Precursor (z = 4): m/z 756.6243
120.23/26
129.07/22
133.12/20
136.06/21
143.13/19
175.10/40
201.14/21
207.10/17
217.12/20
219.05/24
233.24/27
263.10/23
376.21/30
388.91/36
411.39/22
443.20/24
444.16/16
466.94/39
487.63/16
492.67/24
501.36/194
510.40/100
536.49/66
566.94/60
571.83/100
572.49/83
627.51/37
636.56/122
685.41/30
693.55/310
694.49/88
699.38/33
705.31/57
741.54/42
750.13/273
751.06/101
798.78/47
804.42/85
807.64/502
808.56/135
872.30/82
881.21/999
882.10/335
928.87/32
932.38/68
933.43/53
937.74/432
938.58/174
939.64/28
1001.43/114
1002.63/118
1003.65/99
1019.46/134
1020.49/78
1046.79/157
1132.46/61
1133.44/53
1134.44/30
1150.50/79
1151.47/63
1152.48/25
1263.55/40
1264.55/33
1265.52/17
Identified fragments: 175.10 is y1 +R; 536.49 is y10²⁺; 571.83 is y11²⁺ +A; 636.56 is y12²⁺ +E; 693.55 is y13²⁺ +N; 750.13 is y14²⁺ +L; 807.64 is y15²⁺ +D; 881.21 is y16²⁺ +F; 937.74 is y17²⁺ +L; 1046.79 is y19²⁺ +SM; 443.20 is b4; 705.31 is b6 +FD; 804.42 is b7 +V; 932.38 is b8 +Q; 466.94 is b8²⁺; 1019.46 is b9 +S; 510.40 is b9²⁺; 1150.50 is b10 +M; 1263.55 is b11 +L; 1001.43 is b9-H2O; 1132.46 is b10-H2O; 207.10 is a2; 872.30 is y16-H2O²⁺ or y16-NH3²⁺; 1002.63 is b9-NH3 or y18²⁺; 120.23 is Imm-F; 1020.49 is b9 isotope; 1151.47 is b10 isotope; 1264.55 is b11 isotope
Interpretation: SFAHFDVQSMLFDLNEAAANRVSVAQR (very strong)
Chemical formula: C132H203N39O41S; Calculated monoisotopic mass: 3022.4719 Da; Cleavages seen: 14 of 26; Source protein: Signal-induced proliferation-associated 1-like protein 3 (Sipa1l3, G3X9J0); Residues: 332-358; Neutral mass: 3022.468 Da

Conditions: This sample is of Mus musculus origin. Experimental condition: strain: TX1072 female embryonic stem cell line or derived clone; material: embryonic stem cell nuclear extract; extract: anti-FLAG immunoprecipitation, on-bead digest. Protein cleavage by trypsin. Data were collected with HCD fragmentation on Orbitrap Fusion. Fragment masses are of low resolution, good to about 0.5 m/z.